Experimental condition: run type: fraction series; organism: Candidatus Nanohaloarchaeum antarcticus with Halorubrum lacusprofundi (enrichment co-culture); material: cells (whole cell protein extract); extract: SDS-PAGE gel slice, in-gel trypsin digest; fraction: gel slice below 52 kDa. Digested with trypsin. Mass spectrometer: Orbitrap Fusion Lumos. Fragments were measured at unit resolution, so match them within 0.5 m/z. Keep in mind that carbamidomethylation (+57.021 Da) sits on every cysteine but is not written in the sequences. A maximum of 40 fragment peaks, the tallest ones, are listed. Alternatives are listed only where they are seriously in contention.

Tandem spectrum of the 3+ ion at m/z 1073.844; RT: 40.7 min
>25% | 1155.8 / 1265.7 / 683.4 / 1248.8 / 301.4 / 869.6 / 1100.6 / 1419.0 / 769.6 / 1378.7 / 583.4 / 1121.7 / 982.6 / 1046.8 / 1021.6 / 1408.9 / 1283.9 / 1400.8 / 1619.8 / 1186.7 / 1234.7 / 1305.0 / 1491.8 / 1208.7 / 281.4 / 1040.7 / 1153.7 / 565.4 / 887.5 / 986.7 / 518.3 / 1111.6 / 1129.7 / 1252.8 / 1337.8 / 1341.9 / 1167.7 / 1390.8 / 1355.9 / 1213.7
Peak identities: 281.4 = y2; 301.4 = b3; 683.4 = y6; 869.6 = b9-H2O; 887.5 = b9; 982.6 = b10-H2O; 1111.6 = b11-H2O; 1121.7 = y10; 1129.7 = b11; 1186.7 = b12; 1208.7 = y11; 1265.7 = y12; 1378.7 = y13; 1400.8 = b14; 1491.8 = y14; 1619.8 = y16
Shortlist:
1) NSVIDEGATLEGVDLSGALIGSHTSITEGDDF, 90%
Bond coverage: 13 of 31
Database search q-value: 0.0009
Measured neutral mass: 3218.510 Da